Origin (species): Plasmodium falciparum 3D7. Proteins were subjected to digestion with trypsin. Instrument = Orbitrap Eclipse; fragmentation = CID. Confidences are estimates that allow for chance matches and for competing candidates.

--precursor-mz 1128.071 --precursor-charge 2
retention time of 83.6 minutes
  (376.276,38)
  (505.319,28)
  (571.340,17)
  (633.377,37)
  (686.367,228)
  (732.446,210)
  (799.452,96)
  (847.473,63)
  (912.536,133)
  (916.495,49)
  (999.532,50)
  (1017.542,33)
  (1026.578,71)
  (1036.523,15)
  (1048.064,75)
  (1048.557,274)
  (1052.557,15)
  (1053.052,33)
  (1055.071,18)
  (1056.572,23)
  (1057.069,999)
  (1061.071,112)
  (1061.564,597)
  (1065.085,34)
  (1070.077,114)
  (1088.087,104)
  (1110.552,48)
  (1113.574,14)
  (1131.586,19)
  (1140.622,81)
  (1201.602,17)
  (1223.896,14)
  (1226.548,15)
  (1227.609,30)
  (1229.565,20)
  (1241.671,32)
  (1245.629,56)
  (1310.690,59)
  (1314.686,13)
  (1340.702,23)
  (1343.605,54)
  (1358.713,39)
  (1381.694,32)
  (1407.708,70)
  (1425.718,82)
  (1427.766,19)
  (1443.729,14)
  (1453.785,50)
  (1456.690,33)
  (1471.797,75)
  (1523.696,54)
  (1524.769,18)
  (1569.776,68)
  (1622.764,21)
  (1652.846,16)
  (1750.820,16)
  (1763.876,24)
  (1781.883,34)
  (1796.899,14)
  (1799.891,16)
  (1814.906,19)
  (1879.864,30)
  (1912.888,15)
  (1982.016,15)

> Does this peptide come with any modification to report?
Yes, the peptide is modified: a TMT 6/10/11-plex tag on the N-terminus, phosphorylation on S10 and a TMT 6/10/11-plex tag on K15.

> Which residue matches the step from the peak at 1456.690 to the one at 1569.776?
The observed gap, 113.086, agrees with the residue mass of leucine or isoleucine (L/I), 113.084.

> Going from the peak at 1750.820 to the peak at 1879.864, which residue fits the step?
Gap of 129.044 observed, consistent with residue mass 129.043 for glutamate (E).

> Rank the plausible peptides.
(tmt)-INNDIINNTS(ph)DVQEK(tmt)
Posterior probability: 0.99

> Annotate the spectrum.
mz,ion
686.367,b4
732.446,y4
912.536,b6
799.452,b5
1425.718,b11-98
1140.622,b8
1471.797,y11-98
1026.578,b7
1569.776,y11
847.473,y5
1310.690,b10-98
1245.629,y9-98
1523.696,b11
1343.605,y9
916.495,y6-98
1358.713,y10-98
376.276,y1
633.377,y3
1781.883,b14-98
1017.542,y7-98
1456.690,y10
1241.671,b9
1879.864,b14
505.319,y2
1622.764,b12
1229.565,y8
1814.906,y14-98
1131.586,y8-98
571.340,b3
1750.820,b13
1652.846,b13-98
1912.888,y14

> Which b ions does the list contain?
b3, b4, b5, b6, b7, b8, b9, b11, b12, b13 and b14.

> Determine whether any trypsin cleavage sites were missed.
None.